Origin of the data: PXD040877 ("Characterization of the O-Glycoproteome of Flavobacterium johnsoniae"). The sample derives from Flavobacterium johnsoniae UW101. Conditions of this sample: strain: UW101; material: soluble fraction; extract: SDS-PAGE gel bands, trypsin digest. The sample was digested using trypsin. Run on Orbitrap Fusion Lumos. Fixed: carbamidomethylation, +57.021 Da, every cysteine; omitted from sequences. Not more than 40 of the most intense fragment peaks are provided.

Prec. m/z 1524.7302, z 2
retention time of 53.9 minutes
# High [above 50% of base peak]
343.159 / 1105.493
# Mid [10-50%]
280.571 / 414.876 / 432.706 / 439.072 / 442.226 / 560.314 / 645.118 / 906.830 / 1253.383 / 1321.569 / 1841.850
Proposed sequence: DLNVQTDIPVIFCVLTDNNMQQSIDR, 0.60 or other, 0.40
Precursor neutral mass: 3047.446 Da
Annotated peaks:
- 1105.493: y9
- 1321.569: y11
- 343.159: b3
- 442.226: b4